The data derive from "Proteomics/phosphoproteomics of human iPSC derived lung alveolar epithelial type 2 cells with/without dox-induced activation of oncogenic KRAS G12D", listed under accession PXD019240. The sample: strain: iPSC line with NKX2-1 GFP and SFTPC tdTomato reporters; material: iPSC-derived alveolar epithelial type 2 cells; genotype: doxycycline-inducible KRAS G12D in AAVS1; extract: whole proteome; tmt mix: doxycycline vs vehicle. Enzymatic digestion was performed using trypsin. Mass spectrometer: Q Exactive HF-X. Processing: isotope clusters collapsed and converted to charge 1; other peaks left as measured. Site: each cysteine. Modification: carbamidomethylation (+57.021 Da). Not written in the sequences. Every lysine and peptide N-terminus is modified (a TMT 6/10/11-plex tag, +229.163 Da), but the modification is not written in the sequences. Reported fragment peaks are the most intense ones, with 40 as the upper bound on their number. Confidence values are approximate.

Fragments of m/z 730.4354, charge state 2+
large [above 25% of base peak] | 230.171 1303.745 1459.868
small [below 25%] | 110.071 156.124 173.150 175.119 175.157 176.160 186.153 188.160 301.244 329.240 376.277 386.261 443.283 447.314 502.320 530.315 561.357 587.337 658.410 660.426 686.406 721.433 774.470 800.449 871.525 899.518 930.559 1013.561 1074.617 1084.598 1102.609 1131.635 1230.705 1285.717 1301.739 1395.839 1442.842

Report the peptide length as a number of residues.
The peptide is 11 residues long.

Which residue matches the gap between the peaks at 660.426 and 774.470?
The distance between the peaks is 114.044, which fits the residue mass of asparagine (N), 114.043.

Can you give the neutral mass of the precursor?
The value is 1458.856 Da, the product of (m/z − 1.00728) and 2.

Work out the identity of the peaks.
y1 +K: 376.277
y2 +A: 447.314
y3 +N: 561.357
y4 +V: 660.426
y5 +N: 774.470
y7 +GV: 930.559
y9 +GS: 1074.617
y10 +G: 1131.635
b1 +V: 329.240
b2 +G: 386.261
b3 +G: 443.283
b4 +S: 530.315
b5 +G: 587.337
b6 +V: 686.406
b7 +N: 800.449
b8 +V: 899.518
b9 +N: 1013.561
b10 +A: 1084.598
a1: 301.244
a4: 502.320
a6: 658.410
a8: 871.525
parent-H2O^2: 721.433
parent: 1459.868
tag ion: 230.171

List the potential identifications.
VGGSGVNVNAK
Probability: 99%

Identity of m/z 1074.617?
It is y9 at m/z 1074.617: the last 9 residues (GSGVNVNAK), charge 1+.

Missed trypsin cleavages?
There are none.